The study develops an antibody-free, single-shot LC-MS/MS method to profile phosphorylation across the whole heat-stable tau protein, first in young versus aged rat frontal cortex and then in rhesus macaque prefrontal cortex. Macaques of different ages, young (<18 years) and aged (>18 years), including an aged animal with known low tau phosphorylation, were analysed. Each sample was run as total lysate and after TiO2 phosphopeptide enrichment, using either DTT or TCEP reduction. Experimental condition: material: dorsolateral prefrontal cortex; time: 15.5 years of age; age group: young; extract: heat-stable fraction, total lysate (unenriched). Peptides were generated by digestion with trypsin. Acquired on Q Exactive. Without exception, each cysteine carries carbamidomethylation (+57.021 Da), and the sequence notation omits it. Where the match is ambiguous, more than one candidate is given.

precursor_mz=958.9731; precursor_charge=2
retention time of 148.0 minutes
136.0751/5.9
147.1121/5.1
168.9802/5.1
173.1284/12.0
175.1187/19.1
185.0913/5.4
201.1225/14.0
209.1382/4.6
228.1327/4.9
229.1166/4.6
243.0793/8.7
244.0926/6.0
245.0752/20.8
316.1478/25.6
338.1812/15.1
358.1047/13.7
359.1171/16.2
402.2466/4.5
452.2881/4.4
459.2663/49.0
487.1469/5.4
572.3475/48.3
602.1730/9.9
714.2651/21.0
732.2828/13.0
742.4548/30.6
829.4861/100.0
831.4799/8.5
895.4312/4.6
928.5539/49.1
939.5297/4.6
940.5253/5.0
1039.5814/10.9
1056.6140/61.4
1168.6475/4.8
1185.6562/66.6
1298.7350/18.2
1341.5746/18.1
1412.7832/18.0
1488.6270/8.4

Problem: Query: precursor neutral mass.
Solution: Applying (m/z − 1.00728) × 2 yields 1915.932 Da.

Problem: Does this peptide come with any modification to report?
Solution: No reportable modification.

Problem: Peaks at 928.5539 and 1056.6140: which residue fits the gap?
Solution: Spacing 128.0601 -> glutamine (Q), residue mass 128.0586.

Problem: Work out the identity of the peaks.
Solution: 175.12 = y1, 402.25 = y3, 459.27 = y4, 572.35 = y5, 742.45 = y7, 829.49 = y8, 928.55 = y9, 1056.61 = y10, 1185.66 = y11, 1298.74 = y12, 1412.78 = y13, 732.28 = b6, 1039.58 = y10-NH3, 243.08 = b2-H2O, 358.10 = b3-H2O, 487.15 = b4-H2O, 602.17 = b5-NH3, 228.13 = internal NL, 244.09 = internal EN, 245.08 = internal DE, 359.12 = internal DEN

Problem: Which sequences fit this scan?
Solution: EMDENLEQVSGIIGNLR
Match confidence: 99%

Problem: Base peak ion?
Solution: The ion y8 gives the peak at m/z 829.4861; it corresponds to the last 8 residues (SGIIGNLR), charge 1+.

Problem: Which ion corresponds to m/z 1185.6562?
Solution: m/z 1185.6562 = y11; the last 11 residues (EQVSGIIGNLR), charge 1+.

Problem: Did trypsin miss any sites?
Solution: Missed sites: 0.